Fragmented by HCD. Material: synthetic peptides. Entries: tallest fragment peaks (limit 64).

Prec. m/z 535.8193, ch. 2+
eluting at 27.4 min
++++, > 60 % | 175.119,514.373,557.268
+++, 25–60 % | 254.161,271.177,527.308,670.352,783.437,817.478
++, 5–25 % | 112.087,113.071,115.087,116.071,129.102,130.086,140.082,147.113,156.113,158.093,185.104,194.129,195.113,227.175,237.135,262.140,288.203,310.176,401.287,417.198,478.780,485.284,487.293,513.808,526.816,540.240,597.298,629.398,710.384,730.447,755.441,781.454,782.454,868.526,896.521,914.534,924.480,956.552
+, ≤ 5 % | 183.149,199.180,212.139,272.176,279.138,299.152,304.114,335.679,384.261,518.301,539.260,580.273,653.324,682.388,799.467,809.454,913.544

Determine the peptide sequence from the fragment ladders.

Since the precursor at m/z 535.8193 has charge 2+, its neutral mass is 1069.624 Da.

y ladder, starting at 19.018 for water plus a proton, read from the C-terminus:
y1 175.119: +156.101 = R
y2 288.203: +113.084 = L/I
y3 401.287: +113.084 = L/I
y4 514.373: +113.086 = L/I
y5 629.398: +115.025 = D
y6 730.447: +101.049 = T
y7 817.478: +87.031 = S
Gap from the last y ion to MH+: 253.15 = possibly P + R (order not shown)

b series (read from the N-terminus; start 1.007, a proton):
b2 254.161: +253.154 = possibly P + R (order not shown)
b 557.268: +303.107 = an unread stretch
b 670.352: +113.084 = L/I
b 783.437: +113.085 = L/I
b 896.521: +113.084 = L/I
Last b ion to whole peptide (MH+, less water): 156.10 = R

The steps fix [gap 253.154]STDLLLR, where a mass stands for residues that they leave open. I and L are not distinguished.

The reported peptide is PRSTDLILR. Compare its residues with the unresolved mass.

PR weighs 253.154, for the gap of 253.154.
The whole peptide comes to 1069.624 Da, against 1069.624 measured.

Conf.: 99%
Interpreted peaks:
m/z 175.119: y(1)
m/z 557.268: b(5)
m/z 514.373: y(4)
m/z 670.352: b(6)
m/z 817.478: y(7)
m/z 527.308: prec-NH3++
m/z 783.437: b(7)
m/z 271.177: y(2)-NH3
m/z 254.161: b(2)
m/z 478.780: y(8)-NH3++
m/z 868.526: a(8)
m/z 755.441: a(7)
m/z 237.135: b(2)-NH3
m/z 896.521: b(8)
m/z 526.816: prec-H2O++
m/z 158.093: y(1)-NH3
m/z 956.552: y(8)-NH3
m/z 487.293: y(8)++
m/z 730.447: y(6)
m/z 540.240: b(5)-NH3
m/z 288.203: y(2)
m/z 629.398: y(5)
m/z 112.087: Imm-R-NH3
m/z 227.175: LI internal
m/z 401.287: y(3)
m/z 417.198: STDL internal
m/z 799.467: y(7)-H2O
m/z 279.138: b(5)++
m/z 199.180: LI-CO internal
m/z 653.324: b(6)-NH3
m/z 335.679: b(6)++
m/z 539.260: b(5)-H2O
m/z 304.114: STD internal
m/z 384.261: y(3)-NH3